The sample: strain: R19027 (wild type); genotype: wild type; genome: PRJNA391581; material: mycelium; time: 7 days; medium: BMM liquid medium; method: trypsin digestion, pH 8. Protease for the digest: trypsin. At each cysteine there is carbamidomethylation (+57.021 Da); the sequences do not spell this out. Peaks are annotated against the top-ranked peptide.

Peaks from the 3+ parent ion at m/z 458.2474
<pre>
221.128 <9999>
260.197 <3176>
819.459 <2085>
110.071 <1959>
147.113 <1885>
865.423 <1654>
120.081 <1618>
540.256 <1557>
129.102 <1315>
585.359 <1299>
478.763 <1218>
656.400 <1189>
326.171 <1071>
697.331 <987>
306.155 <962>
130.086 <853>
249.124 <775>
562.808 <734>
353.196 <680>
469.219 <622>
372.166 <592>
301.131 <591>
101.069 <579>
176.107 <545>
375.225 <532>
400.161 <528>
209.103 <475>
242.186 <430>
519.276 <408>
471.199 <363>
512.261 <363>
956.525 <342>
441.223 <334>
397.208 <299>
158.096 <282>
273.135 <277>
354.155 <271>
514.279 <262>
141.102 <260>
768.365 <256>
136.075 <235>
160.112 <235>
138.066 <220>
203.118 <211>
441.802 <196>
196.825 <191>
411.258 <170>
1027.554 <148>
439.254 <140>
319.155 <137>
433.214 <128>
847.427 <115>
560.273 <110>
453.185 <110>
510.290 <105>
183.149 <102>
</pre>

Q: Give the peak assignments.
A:
* 147.113 = y1 +K
* 260.197 = y2 +I
* 375.225 = y3 +D
* 585.359 = y5 +PI
* 656.400 = y6 +A
* 819.459 = y7 +Y
* 956.525 = y8 +H
* 478.763 = y8^2
* 1027.554 = y9 +A
* 514.279 = y9^2
* 562.808 = y10^2 +P
* 249.124 = b2 +TF
* 129.102 = y1-H2O
* 130.086 = y1-NH3
* 242.186 = y2-H2O
* 221.128 = a2
* 209.103 = internal AH
* 273.135 = internal HY-CO
* 301.131 = internal HY
* 306.155 = internal PAH
* 326.171 = internal PID
* 372.166 = internal AHY
* 397.208 = internal APID
* 439.254 = internal PIDI
* 469.219 = internal PAHY
* 540.256 = internal PAHYA
* 110.071 = imm H
* 120.081 = imm F
* 136.075 = imm Y

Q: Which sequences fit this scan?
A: TFPAHYAPIDIK - 99%